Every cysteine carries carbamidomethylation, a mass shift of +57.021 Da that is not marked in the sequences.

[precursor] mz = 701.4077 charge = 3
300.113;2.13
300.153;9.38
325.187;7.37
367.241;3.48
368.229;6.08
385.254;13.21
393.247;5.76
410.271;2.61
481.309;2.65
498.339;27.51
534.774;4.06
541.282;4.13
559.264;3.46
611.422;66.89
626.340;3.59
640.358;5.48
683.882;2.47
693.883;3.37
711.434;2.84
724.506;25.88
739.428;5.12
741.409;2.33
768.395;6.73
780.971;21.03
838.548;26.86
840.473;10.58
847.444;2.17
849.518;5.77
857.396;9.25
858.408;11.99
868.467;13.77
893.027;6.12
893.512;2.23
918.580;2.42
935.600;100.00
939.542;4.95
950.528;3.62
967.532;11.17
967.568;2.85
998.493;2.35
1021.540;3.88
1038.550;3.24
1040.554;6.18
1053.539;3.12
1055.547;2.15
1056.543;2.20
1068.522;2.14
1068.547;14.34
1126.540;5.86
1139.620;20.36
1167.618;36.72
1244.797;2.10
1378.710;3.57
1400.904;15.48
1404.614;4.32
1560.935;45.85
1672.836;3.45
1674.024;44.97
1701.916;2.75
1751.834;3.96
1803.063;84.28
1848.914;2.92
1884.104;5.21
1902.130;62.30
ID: AEVELCRPLVPNILIPIR, 50%; or AEVELCRPLVPNIIIPIR, 50%
I/L variants: identical fragment masses.
Neutral mass: 2101.201 Da
Interpreted peaks (best match):
300.153 → b3
325.187 → internal PNI
367.241 → y3-H2O
368.229 → y3-NH3
385.254 → y3
481.309 → y4-NH3
498.339 → y4
534.774 → b9²⁺
559.264 → internal ELCR
611.422 → y5
724.506 → y6
780.971 → y13²⁺
838.548 → y7
858.408 → b7
893.027 → y15-H2O²⁺
918.580 → y8-NH3
935.600 → y8
1040.554 → a9
1068.547 → b9
1139.620 → a10
1167.618 → b10
1244.797 → y11
1378.710 → b12
1400.904 → y12
1560.935 → y13
1674.024 → y14
1803.063 → y15
1884.104 → y16-H2O
1902.130 → y16

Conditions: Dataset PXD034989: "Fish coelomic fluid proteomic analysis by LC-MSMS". The digest was prepared with trypsin. Acquired on timsTOF Pro.